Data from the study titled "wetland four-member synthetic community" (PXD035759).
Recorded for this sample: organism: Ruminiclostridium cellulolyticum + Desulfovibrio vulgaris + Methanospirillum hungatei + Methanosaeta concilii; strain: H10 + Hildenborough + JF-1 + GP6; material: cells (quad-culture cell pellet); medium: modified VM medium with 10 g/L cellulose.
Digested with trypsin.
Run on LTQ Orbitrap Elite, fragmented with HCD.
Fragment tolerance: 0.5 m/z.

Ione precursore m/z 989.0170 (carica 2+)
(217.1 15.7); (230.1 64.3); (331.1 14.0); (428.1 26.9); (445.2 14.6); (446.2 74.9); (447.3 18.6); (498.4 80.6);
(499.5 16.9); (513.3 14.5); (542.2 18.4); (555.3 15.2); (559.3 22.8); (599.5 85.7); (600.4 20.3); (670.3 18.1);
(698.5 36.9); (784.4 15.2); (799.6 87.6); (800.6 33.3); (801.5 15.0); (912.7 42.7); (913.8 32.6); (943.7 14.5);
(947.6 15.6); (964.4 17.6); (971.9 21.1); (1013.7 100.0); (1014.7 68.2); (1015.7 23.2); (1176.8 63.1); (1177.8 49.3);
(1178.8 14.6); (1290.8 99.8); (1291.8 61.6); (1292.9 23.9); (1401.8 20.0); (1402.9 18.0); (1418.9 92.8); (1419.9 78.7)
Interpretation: NDTDIQNYTLTVTPILR
Chance of being right: 99%
Precursor error: -1.0 ppm
Cleavages seen: 12 of 16
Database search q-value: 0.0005
Protein match: Peptidase domain protein (Ccel_2583, B8I6R9)
Protein positions: 327-343
Species: Ruminiclostridium cellulolyticum
Observed mass: 1976.019 Da
Annotation: 1013.7 y9, 1290.8 y11, 1418.9 y12, 799.6 y7, 599.5 y5, 498.4 y4, 1419.9 y12 M+1, 446.2 b4, 1014.7 y9 M+1, 230.1 b2, 1176.8 y10, 1291.8 y11 M+1, 1177.8 y10 M+1, 912.7 y8, 698.5 y6, 800.6 y7 M+1, 428.1 b4-H2O, 559.3 b5, 600.4 y5 M+1, 1401.8 y12-NH3, 447.3 b4 M+1, 542.2 b5-NH3, 670.3 b6-NH3, 1402.9 y12-NH3 M+1, 964.4 b8, 499.5 y4 M+1, 784.4 b7-NH3, 801.5 b7, 331.1 b3